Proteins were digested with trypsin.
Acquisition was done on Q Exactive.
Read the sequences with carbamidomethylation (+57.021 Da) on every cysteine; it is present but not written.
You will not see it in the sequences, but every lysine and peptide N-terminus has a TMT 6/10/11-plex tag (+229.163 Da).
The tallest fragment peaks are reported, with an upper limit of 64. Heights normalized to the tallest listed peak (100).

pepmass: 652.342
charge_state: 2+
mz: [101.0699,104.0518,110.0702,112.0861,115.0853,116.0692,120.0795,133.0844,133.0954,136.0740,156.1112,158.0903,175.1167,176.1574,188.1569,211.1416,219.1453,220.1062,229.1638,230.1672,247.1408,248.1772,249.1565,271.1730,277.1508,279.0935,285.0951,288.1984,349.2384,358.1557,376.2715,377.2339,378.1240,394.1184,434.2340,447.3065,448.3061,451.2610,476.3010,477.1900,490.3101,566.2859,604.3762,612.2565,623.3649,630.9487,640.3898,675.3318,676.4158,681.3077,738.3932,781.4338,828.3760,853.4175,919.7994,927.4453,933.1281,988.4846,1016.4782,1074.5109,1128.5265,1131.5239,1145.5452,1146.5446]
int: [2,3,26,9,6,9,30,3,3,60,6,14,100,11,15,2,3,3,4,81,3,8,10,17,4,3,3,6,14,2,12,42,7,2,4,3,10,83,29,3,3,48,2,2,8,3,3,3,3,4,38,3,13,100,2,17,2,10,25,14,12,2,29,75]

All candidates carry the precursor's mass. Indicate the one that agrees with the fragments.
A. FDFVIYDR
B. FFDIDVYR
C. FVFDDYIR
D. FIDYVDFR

C, namely FVFDDYIR. The b and y ion matches total 5 for A, 3 for B, 13 for C and 3 for D.

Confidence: firm
Peak labels:
| m/z | ion |
|---|---|
| 175.1167 | y1 +R |
| 288.1984 | y2 +I |
| 451.2610 | y3 +Y |
| 566.2859 | y4 +D |
| 681.3077 | y5 +D |
| 828.3760 | y6 +F |
| 927.4453 | y7 +V |
| 377.2339 | b1 +F |
| 476.3010 | b2 +V |
| 623.3649 | b3 +F |
| 738.3932 | b4 +D |
| 853.4175 | b5 +D |
| 1016.4782 | b6 +Y |
| 158.0903 | y1-NH3 |
| 271.1730 | y2-NH3 |
| 434.2340 | y3-NH3 |
| 349.2384 | a1 |
| 448.3061 | a2 |
| 988.4846 | a6 |
| 219.1453 | int VF-CO |
| 247.1408 | int VF |
| 249.1565 | int YI-CO |
| 277.1508 | int YI |
| 279.0935 | int DY |
| 378.1240 | int FDD |
| 394.1184 | int DDY |
| 477.1900 | int VFDD |
| 112.0861 | R-NH3 immonium |
| 120.0795 | F immonium |
| 136.0740 | Y immonium |
| 230.1672 | intact tag |